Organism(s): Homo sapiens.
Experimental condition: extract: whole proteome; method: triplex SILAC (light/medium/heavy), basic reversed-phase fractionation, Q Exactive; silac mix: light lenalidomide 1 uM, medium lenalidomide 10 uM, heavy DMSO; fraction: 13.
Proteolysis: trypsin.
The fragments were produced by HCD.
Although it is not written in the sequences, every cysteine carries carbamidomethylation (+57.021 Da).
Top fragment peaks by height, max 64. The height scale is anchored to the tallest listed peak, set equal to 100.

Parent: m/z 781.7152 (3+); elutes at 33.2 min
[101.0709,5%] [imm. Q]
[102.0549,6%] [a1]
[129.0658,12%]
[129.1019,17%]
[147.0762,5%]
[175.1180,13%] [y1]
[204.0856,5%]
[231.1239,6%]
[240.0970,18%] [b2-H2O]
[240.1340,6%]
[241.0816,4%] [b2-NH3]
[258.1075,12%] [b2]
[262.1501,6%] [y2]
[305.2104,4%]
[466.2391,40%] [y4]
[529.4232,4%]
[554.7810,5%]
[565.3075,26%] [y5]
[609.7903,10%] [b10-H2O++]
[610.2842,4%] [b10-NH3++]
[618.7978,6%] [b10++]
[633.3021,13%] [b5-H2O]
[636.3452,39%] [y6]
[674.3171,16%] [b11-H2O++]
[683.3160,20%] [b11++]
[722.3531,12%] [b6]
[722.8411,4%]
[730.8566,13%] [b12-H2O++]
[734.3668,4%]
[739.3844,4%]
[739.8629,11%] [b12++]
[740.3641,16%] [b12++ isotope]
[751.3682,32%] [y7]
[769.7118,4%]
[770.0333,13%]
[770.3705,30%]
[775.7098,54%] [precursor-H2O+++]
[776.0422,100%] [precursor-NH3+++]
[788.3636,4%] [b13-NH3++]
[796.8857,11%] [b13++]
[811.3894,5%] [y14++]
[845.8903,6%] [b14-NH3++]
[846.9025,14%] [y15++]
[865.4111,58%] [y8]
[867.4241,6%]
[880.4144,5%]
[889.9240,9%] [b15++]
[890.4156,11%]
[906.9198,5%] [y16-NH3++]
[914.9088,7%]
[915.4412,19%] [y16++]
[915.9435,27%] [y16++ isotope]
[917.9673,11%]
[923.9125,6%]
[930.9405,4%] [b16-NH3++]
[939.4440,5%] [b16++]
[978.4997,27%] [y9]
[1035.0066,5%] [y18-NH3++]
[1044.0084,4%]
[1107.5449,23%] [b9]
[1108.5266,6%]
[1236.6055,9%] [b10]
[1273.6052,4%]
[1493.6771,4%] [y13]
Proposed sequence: EQQKHAKEQEELNDAVGFSR, very high, 99%
Modifications: none
Elemental formula: C98H155N31O36
Precursor mass error: -0.6 ppm
Share of listed intensity explained: 80%
Observed mass: 2342.124 Da
Order not shown by the fragments: E1-Q2, Q3-K4, E8-Q9, G17-F18